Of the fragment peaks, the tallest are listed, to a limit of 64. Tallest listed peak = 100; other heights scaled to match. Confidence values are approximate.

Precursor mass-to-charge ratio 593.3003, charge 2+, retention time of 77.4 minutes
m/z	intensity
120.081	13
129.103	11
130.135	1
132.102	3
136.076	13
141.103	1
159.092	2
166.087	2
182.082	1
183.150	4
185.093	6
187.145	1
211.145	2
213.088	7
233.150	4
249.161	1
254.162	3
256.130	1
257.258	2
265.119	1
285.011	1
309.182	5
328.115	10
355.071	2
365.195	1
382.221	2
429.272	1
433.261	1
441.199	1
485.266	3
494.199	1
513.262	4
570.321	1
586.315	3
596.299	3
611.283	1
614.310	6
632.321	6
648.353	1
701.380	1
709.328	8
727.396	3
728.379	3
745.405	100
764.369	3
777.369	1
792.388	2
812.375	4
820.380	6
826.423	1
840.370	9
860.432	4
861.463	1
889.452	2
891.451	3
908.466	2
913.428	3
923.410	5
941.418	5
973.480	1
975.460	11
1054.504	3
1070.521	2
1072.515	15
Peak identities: 132.102 -> y(1) | 233.150 -> y(2) | 648.353 -> y(5) | 745.405 -> y(6) | 860.432 -> y(7) | 975.460 -> y(8) | 1072.515 -> y(9) | 211.145 -> b(2) | 441.199 -> b(4) | 1054.504 -> b(9) | 727.396 -> y(6)-H2O | 728.379 -> y(6)-NH3 | 183.150 -> a(2) | 185.093 -> int(PD-CO) | 213.088 -> int(PD) | 254.162 -> int(PR) | 328.115 -> int(PDD) | 382.221 -> int(PRQ) | 513.262 -> int(PRQM) | 614.310 -> int(PRQMT) | 709.328 -> int(PDDPRQ)
First choice: LPDDPRQMTL - almost certain
Mods: none
Elemental formula: C50H84N14O17S
Mass error: +0.1 ppm
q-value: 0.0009
Protein: Protein Churchill (CHURC1, Q8WUH1)
Neutral mass: 1184.586 Da
Residues the ladder does not order: R6-M8

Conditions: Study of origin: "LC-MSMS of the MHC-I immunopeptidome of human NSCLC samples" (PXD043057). The sample was obtained from Homo sapiens. Sample details: material: lung tumor tissue; clinical group: non-small cell lung carcinoma; extract: MHC class I immunoprecipitation (W6/32), eluted peptides. These peptides were analyzed without prior protease digestion. Which instrument? orbitrap.